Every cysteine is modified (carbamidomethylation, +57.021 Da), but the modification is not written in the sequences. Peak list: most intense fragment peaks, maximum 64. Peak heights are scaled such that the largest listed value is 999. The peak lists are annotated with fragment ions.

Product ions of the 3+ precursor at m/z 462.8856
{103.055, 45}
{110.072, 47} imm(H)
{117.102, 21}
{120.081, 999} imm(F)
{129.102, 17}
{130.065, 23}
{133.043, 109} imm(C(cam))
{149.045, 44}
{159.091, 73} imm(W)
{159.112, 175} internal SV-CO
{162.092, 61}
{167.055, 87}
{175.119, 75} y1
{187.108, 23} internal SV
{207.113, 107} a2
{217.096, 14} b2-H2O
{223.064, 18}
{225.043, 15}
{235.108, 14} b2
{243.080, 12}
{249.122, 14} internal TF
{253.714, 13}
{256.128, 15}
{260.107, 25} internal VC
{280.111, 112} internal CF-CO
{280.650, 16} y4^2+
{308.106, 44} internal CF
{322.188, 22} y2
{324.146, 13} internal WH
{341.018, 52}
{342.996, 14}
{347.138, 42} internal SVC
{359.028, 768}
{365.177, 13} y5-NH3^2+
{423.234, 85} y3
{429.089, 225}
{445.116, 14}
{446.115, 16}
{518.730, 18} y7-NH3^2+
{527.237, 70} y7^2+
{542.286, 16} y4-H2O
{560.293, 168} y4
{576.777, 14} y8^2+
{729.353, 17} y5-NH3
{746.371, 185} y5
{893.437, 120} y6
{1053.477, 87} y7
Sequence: FSVCFWHTFR, probability 0.99
Mods: only the fixed ones
Elemental formula: C67H87N17O14S
Monoisotopic mass: 1385.6339 Da
Precursor mass error: +0.8 ppm
Explained intensity: 65%
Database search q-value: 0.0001
From protein: Xylose isomerase (DPMN_174954, A0A9D4E4B6)
Neutral mass: 1385.635 Da
Order taken from the database: F1-S2

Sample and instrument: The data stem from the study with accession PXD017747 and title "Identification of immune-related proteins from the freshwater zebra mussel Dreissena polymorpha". The sample was taken from Dreissena polymorpha. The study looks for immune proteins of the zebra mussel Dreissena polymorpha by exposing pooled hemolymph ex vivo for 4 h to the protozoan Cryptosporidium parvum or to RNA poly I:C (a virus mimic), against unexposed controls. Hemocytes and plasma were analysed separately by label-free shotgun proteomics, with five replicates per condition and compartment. Cleaved with trypsin. For these measurements the instrument was Q Exactive HF.